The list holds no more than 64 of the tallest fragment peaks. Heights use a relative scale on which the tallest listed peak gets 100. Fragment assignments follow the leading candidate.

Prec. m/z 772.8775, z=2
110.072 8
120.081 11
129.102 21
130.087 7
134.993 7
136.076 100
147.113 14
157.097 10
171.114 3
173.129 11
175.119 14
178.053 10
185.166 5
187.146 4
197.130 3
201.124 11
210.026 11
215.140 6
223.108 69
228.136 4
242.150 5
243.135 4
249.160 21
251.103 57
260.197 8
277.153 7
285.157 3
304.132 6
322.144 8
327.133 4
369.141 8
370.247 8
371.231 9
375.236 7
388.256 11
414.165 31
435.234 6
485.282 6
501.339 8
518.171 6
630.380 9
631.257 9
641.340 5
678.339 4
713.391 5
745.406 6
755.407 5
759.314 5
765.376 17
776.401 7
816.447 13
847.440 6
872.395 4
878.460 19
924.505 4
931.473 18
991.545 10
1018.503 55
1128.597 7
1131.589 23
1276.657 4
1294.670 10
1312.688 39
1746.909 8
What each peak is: 147.113: y1 +K; 260.197: y2 +I; 388.256: y3 +Q; 501.339: y4 +I; 630.380: y5 +E; 745.406: y6 +D; 816.447: y7 +A; 931.473: y8 +D; 1018.503: y9 +S; 1131.589: y10 +L; 251.103: b2 +SY; 414.165: b3 +Y; 129.102: y1-H2O; 130.087: y1-NH3; 370.247: y3-H2O; 371.231: y3-NH3; 223.108: a2; 173.129: internal-LS-CO; 201.124: internal-LS; 215.140: internal-EI-CO; 242.150: internal-IQ; 243.135: internal-EI; 249.160: internal-YL-CO; 277.153: internal-YL; 327.133: internal-YY; 136.076: Imm-Y
Best candidate: SYYLSDADEIQIK
Confidence in the match: 99%
Competing matches: nothing close
Elemental formula: C69H105N15O25
Calculated monoisotopic mass: 1543.7406 Da
Mass error: -0.1 ppm
Share of listed intensity explained: 63%
Cleavages seen: 11 of 12
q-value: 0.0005
Protein: Glutamate synthase [NADH] (GLT1, Q12680)
Species: Saccharomyces cerevisiae
Cleavage: one end was not made by the enzyme

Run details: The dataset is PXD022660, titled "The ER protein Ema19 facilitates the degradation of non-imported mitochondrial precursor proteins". The study's record names Chlamydomonas reinhardtii and Saccharomyces cerevisiae. Conditions of this sample: material: cell lysate; medium: full medium with 2% glucose; extract: GFP-Trap co-immunoprecipitation, on-bead tryptic digest. Proteins were digested with trypsin. Run on Q Exactive HF. Fragment m/z values are singly charged equivalents where a charge could be assigned, and as recorded otherwise.